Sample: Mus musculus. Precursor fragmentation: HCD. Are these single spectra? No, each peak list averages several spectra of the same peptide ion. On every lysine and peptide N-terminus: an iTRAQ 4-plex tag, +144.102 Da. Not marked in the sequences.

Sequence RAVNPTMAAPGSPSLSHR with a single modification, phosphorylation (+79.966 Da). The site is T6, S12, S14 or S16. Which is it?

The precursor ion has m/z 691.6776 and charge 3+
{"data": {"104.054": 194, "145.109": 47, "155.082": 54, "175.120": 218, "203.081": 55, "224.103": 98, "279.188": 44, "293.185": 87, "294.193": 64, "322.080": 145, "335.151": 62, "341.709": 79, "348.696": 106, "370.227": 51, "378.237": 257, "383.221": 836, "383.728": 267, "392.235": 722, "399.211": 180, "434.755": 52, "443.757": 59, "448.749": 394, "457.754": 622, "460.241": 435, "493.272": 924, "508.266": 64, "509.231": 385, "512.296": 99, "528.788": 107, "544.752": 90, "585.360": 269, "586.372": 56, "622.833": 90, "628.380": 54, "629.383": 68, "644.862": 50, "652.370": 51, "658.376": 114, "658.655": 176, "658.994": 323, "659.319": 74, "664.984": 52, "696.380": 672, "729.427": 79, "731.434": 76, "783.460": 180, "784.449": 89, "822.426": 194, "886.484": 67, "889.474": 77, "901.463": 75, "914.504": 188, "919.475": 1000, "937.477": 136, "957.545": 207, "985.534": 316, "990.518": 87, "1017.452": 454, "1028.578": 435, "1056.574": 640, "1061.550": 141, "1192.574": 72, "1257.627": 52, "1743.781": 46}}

It sits on S12: RAVNPTMAAPGS[Phospho]PSLSHR. Localization to S12 is in line with y6^2 at 348.696 and y6 at 696.380; localization to S14 is not. ion(s): y6^2 at 348.696, y3 at 399.211 and y6 at 696.380 | fits: S12 | does not fit: S16. Ion(s) b6^2 at 392.235, b8^2 at 493.272 and b9 at 1056.574: match for S12, no match for T6.

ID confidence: 99%
Ion assignments:
m/z 919.475: y9-H3PO4
m/z 493.272: b8^2
m/z 392.235: b6^2
m/z 696.380: y6
m/z 1056.574: b9
m/z 457.754: b7^2
m/z 1017.452: y9
m/z 1028.578: a9
m/z 460.241: y9-H3PO4^2
m/z 448.749: b7-H2O^2
m/z 509.231: y9^2
m/z 985.534: b8
m/z 585.360: b4
m/z 175.120: y1
m/z 957.545: a8
m/z 104.054: Imm-M
m/z 822.426: y8-H3PO4
m/z 914.504: b7
m/z 399.211: y3
m/z 783.460: b6
m/z 322.080: internal PGS[Phospho]
m/z 1061.550: y11-H3PO4
m/z 528.788: b9^2
m/z 348.696: y6^2
m/z 512.296: y4
m/z 544.752: y10^2
m/z 293.185: b4^2
m/z 990.518: y10-H3PO4
m/z 341.709: b5^2
m/z 586.372: b4 isotope
m/z 203.081: internal MA
m/z 155.082: internal PG
m/z 145.109: intact tag